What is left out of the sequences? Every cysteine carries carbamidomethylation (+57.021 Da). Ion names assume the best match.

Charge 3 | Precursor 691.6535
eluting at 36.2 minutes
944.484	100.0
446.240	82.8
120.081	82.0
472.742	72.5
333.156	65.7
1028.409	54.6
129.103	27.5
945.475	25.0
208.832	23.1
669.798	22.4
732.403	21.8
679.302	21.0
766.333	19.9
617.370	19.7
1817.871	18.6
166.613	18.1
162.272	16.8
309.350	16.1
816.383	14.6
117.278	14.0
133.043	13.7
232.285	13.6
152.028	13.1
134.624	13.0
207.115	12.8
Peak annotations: 617.370 (y5); 732.403 (y6); 944.484 (y8); 472.742 (y8++); 679.302 (b6); 766.333 (b7); 129.103 (y1-H2O); 120.081 (immonium F); 133.043 (immonium C(cam))
Ranked matches:
- GRGTFCSFDTPDDSIRNK, high, 90%
Modified residues: only the fixed ones | Calculated monoisotopic mass: 2071.9382 Da | Explained intensity: 47% | Bonds covered: 5 of 17 | Protein's organism: Homo sapiens | Measured neutral mass: 2071.939 Da | Residues the ladder does not order: G1-C6, F8-T10, P11-D12, S14-K18

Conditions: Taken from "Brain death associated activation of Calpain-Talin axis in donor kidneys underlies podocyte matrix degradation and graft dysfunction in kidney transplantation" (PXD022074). Sample: Homo sapiens. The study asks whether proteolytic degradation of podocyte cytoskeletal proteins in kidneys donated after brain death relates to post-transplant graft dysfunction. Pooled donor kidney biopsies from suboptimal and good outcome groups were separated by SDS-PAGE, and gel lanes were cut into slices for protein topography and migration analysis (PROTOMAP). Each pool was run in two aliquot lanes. Experimental condition: run type: fraction series; material: kidney cortex biopsy, pooled; fraction: gel slice 13. enzyme=trypsin. The spectra were recorded on Q Exactive HF.